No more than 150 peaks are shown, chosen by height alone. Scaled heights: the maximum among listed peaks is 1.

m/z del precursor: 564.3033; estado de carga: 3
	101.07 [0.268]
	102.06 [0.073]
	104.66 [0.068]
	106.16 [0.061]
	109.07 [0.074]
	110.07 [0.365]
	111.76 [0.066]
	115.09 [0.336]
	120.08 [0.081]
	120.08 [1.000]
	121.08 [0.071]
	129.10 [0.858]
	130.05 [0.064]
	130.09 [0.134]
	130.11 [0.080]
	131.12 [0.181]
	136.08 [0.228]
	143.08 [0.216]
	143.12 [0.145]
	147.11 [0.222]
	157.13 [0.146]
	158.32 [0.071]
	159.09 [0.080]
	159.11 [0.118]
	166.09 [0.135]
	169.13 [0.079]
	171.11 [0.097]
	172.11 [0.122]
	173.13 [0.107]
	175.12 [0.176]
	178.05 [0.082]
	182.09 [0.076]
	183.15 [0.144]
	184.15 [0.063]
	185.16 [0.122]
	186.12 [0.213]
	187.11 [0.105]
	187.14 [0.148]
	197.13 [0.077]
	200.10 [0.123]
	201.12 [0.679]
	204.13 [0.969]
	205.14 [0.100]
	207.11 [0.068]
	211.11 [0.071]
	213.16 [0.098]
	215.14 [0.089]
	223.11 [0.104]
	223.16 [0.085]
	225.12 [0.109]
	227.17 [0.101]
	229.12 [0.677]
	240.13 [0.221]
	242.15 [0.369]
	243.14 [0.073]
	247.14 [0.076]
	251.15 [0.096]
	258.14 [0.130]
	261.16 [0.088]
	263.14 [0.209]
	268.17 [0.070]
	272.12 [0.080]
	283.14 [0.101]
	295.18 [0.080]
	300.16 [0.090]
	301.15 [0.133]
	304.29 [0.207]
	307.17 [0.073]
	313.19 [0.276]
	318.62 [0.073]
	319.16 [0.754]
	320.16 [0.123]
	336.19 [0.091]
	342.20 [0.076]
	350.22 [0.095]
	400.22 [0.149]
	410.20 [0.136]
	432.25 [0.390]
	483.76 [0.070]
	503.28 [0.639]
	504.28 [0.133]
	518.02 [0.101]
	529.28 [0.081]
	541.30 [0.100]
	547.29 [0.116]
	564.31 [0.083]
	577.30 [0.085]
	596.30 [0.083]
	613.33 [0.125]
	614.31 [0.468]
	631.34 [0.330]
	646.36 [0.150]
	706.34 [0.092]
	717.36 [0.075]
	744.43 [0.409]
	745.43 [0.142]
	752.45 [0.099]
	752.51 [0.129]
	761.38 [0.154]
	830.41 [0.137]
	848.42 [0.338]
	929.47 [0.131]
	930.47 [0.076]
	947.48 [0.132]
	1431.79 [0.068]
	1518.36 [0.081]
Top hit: AAEKFVDSVLQAIDGK (0.99)
Modified residues: none
Molecular formula: C75H123N19O25
Error: -3.4 ppm
Share of listed intensity explained: 68%
Bond coverage: 14 of 15
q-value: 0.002
Measured neutral mass: 1689.888 Da
Termini: one end was not made by the enzyme
Order not fixed by the main ion series: none
Identified fragments: 147.11 -> y1, 204.13 -> y2, 319.16 -> y3, 432.25 -> y4, 503.28 -> y5, 631.34 -> y6, 744.43 -> y7, 143.08 -> b2, 272.12 -> b3, 400.22 -> b4, 547.29 -> b5, 646.36 -> b6, 761.38 -> b7, 848.42 -> b8, 947.48 -> b9, 129.10 -> y1-H2O, 130.09 -> y1-NH3, 186.12 -> y2-H2O, 187.11 -> y2-NH3, 301.15 -> y3-H2O, 613.33 -> y6-H2O, 614.31 -> y6-NH3, 307.17 -> y6-H2O^2, 529.28 -> b5-H2O, 830.41 -> b8-H2O, 929.47 -> b9-H2O, 115.09 -> a2, 172.11 -> int(QA-CO), 185.16 -> int(VL-CO), 200.10 -> int(QA), 201.12 -> int(ID-CO), 213.16 -> int(VL), 229.12 -> int(ID), 240.13 -> int(EK-H2O), 242.15 -> int(LQ), 247.14 -> int(FV), 258.14 -> int(EK), 300.16 -> int(AID), 313.19 -> int(LQA), 504.28 -> int(EKFV), 101.07 -> imm. Q, 102.06 -> imm. E, 120.08 -> imm. F, 121.08 -> imm. F 13C, 130.11 -> y1-H2O 13C, 205.14 -> y2 13C, 320.16 -> y3 13C, 745.43 -> y7 13C, 930.47 -> b9-H2O 13C

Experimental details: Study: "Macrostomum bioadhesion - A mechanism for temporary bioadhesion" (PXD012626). Sample from Macrostomum lignano. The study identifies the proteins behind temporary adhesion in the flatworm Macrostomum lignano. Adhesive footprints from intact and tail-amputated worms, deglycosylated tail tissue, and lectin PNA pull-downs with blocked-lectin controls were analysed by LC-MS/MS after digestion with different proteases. Experimental condition: strain: DV1. Peptides were produced with trypsin as the protease. Instrument: Q Exactive (fragmentation by HCD).